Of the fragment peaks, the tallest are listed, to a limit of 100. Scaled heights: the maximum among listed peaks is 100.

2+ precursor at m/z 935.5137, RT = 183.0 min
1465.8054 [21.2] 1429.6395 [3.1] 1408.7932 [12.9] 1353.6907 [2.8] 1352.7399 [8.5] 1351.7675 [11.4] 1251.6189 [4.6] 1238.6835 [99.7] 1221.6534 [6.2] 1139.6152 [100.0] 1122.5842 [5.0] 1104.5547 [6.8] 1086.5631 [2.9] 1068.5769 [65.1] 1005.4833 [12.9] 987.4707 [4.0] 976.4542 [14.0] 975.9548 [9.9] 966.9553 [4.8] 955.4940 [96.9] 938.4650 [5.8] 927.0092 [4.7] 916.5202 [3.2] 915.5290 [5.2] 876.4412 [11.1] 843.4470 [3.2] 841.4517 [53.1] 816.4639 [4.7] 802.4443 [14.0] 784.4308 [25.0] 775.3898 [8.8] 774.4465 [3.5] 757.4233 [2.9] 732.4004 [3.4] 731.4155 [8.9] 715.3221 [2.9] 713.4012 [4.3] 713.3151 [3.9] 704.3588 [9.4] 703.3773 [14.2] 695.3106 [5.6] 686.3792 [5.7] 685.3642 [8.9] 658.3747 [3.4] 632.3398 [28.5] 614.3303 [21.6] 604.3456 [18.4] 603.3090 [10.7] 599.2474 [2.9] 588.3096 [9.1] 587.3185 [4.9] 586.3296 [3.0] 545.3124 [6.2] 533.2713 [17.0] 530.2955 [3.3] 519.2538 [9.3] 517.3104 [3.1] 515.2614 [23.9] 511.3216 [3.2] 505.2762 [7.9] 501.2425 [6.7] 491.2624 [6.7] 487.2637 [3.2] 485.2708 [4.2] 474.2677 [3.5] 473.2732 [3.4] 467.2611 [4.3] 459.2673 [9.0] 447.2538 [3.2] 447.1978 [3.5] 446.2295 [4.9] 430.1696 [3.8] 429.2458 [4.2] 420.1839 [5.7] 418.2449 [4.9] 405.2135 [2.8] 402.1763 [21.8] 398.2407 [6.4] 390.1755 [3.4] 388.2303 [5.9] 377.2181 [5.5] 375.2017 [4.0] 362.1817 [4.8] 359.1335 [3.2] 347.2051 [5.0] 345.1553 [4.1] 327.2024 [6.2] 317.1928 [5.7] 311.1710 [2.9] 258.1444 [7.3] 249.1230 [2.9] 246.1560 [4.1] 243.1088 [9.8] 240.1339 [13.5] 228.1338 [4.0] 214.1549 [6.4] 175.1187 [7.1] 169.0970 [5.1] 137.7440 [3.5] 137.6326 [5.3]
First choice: VSAFGGIVAINGPVEAAAAR
Certainty: 99%
Other contenders: none found
Modifications: none; Calculated mass: 1869.0108 Da; Mass error: +1.1 ppm; Bonds covered: 16 of 19; Precursor neutral mass: 1869.013 Da; Residues whose order the peaks leave open: V1-A3, P13-V14
Explained peaks:
- y1, 175.1187
- y2, 246.1560
- y3, 317.1928
- y4, 388.2303
- y5, 459.2673
- y6, 588.3096
- y8, 784.4308
- y9, 841.4517
- y10, 955.4940
- y11, 1068.5769
- y12, 1139.6152
- y13, 1238.6835
- y14, 1351.7675
- y15, 1408.7932
- y16, 1465.8054
- b3, 258.1444
- b4, 405.2135
- b6, 519.2538
- b7, 632.3398
- b9, 802.4443
- b10, 915.5290
- y10-NH3, 938.4650
- y12-NH3, 1122.5842
- y13-NH3, 1221.6534
- b2-H2O, 169.0970
- b3-H2O, 240.1339
- b6-H2O, 501.2425
- b7-H2O, 614.3303
- b8-H2O, 713.4012
- a4, 377.2181
- a6, 491.2624
- a7, 604.3456
- a9, 774.4465
- internal IN, 228.1338
- internal GGIV, 327.2024
- internal FGGI, 375.2017
- internal VAIN, 398.2407

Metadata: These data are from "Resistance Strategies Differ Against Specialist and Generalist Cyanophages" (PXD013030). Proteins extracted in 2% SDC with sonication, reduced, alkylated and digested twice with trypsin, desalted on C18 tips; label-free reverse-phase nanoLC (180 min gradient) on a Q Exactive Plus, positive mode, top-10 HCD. Recorded for this sample: organism: Synechococcus; treatment: uninfected. enzyme=trypsin. For these spectra the fragmentation method was HCD.